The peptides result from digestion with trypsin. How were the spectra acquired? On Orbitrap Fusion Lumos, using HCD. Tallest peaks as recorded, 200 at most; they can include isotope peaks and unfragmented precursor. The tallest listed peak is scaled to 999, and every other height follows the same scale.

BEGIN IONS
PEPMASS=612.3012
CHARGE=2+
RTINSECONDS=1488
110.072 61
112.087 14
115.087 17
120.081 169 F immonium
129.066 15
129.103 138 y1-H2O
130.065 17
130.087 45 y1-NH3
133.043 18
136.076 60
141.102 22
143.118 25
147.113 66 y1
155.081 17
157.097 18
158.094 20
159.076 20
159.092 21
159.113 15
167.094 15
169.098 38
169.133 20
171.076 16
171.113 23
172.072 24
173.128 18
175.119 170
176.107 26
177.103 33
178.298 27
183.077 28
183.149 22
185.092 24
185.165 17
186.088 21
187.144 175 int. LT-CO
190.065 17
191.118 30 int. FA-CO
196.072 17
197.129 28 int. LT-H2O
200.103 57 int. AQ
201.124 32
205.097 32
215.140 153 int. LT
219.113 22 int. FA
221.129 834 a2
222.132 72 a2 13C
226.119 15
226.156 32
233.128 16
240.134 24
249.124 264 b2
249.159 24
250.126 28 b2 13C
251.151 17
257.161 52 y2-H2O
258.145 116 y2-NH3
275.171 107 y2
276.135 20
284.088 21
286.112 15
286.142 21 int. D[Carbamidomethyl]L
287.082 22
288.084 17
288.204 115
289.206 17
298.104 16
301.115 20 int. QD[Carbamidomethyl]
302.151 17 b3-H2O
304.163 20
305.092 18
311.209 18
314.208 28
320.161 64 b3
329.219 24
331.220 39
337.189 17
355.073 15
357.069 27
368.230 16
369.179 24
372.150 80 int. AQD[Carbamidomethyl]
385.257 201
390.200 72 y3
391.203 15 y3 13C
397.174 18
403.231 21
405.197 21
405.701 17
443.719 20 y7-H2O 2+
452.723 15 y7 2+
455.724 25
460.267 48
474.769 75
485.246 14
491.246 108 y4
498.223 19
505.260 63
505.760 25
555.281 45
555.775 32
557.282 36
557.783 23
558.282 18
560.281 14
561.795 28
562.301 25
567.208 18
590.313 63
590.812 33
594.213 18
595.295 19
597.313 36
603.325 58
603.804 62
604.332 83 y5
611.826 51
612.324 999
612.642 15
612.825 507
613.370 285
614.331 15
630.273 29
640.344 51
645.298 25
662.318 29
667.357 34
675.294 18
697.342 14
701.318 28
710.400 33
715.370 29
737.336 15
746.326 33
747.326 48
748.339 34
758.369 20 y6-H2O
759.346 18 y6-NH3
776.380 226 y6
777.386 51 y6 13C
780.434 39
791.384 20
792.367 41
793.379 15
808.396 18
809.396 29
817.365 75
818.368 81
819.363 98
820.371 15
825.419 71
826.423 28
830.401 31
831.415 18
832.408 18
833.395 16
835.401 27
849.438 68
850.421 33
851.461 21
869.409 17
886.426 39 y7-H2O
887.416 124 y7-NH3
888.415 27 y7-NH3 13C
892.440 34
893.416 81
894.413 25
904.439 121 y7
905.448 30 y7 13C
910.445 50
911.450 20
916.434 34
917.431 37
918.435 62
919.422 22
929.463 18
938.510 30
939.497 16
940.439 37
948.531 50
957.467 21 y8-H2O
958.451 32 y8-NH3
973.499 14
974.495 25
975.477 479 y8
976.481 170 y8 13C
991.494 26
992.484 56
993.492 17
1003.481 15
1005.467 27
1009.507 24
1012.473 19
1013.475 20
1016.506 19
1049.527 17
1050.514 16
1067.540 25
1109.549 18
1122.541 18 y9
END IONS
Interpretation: TFAQD[Carbamidomethyl]LTDQK (0.90)
Theoretical neutral mass: 1222.5830 Da
Bond coverage: 9 of 9
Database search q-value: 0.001